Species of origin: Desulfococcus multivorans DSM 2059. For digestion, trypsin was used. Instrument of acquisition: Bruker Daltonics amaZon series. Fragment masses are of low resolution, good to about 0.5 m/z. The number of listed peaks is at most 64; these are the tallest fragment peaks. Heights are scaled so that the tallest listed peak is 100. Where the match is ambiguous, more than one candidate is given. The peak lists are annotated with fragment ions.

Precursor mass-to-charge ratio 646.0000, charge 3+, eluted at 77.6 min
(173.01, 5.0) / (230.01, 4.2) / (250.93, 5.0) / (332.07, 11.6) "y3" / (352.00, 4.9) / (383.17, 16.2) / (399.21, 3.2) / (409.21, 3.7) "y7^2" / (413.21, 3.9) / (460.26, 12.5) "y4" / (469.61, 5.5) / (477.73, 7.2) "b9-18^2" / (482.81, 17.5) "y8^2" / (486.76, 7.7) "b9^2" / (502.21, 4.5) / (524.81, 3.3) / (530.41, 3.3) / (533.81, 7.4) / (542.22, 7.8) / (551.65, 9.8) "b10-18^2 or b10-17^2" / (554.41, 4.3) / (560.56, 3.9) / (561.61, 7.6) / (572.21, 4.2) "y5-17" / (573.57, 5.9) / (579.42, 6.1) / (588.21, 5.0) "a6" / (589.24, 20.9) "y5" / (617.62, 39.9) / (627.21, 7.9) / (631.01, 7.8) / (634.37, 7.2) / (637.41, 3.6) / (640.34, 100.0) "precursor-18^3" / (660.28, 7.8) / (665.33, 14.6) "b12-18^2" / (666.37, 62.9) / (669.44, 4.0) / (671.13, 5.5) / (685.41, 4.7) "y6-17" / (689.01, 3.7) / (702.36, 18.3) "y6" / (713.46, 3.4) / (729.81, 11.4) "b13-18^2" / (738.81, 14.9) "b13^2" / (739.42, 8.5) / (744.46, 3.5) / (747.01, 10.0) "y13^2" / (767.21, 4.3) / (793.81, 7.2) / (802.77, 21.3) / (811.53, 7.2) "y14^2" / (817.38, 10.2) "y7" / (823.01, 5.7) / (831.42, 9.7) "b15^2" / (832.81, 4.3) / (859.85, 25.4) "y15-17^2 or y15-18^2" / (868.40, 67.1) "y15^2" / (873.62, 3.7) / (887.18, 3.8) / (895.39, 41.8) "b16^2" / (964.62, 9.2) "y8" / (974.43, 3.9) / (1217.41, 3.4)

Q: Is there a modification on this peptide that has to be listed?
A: Negative.

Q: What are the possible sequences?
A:
* SLNEGDRVTFDIEQGQK: 0.99